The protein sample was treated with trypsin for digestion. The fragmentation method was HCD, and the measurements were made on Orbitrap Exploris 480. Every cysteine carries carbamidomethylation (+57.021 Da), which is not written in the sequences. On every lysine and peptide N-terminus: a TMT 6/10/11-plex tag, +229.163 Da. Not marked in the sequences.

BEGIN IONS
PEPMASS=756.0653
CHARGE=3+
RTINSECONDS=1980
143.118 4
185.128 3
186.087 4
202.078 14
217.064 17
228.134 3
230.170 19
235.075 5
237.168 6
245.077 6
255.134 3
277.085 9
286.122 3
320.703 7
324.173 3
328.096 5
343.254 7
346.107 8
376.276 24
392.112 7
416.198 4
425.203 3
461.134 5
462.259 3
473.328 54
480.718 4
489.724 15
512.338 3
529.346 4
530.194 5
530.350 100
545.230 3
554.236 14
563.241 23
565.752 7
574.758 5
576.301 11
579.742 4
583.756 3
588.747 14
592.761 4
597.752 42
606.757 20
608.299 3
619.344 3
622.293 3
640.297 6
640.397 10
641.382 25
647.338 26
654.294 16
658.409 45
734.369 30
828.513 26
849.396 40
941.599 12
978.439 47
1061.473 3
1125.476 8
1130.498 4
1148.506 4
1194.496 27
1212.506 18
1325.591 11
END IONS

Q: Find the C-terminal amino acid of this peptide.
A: It is lysine (K).

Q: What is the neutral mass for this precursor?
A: Result 2265.174 Da; calc: (m/z − 1.00728) × 3.

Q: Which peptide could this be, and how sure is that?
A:
- MTNASDEM[+15.9949]SLLAVQGPK | confident

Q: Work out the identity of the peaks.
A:
internal LA 185.13
internal NA 186.09
internal M[+15.9949]S-H2O 217.06
internal VQ 228.13
intact tag 230.17
internal M[+15.9949]S 235.08
y2^2 237.17
internal DE 245.08
internal EM[+15.9949] 277.09
y1 376.28
internal DEM[+15.9949] 392.11
b2 462.26
y2 473.33
y3-H2O 512.34
y3 530.35
b3 576.30
a4 619.34
y4-H2O 640.40
y4-NH3 641.38
b4 647.34
y4 658.41
b5 734.37
y6 828.51
b6 849.40
y7 941.60
b7 978.44
b8-CH4SO 1061.47
b8 1125.48
b9-CH4SO 1148.51
b9-H2O 1194.50
b9 1212.51
b10 1325.59